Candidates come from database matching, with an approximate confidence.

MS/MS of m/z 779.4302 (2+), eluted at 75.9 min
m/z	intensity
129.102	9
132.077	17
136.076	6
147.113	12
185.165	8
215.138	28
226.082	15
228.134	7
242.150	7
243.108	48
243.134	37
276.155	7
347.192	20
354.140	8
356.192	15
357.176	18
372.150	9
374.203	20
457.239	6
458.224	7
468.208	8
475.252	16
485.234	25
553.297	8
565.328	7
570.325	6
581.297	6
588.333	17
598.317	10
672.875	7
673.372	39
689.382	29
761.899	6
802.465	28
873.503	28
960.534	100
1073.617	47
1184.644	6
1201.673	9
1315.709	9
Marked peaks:
147.11,y1
276.16,y2
347.19,y3
475.25,y4
588.33,y5
689.38,y6
802.47,y7
873.50,y8
960.53,y9
1073.62,y10
1201.67,y11
1315.71,y12
243.13,b2
357.18,b3
485.23,b4
598.32,b5
129.10,y1-H2O
457.24,y4-H2O
458.22,y4-NH3
570.33,y5-H2O
1184.64,y11-NH3
468.21,b4-NH3
581.30,b5-NH3
215.14,a2
242.15,QL internal
243.11,NQ internal
354.14,ENQ-H2O internal
356.19,NQL internal
372.15,ENQ internal
Top candidate: LENQLSALTLQAEK
Reliability: 99%
Other contenders: none
PTMs: none
Matched intensity: 81%
Bond coverage: 12 of 13

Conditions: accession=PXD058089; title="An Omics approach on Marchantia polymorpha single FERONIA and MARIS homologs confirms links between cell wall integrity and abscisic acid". organism=Marchantia polymorpha. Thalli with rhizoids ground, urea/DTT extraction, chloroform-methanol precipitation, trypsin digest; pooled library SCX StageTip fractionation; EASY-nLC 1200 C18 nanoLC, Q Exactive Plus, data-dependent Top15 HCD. The sample: run type: fraction series; material: thallus with rhizoids; pooled conditions: Tak-1, Tak-2, Mpfer-1, Mpmri-1; extract: strong cation exchange fractionation; fraction: SCX fraction 5. Digestion protease: trypsin. Measured on Q Exactive Plus (HCD).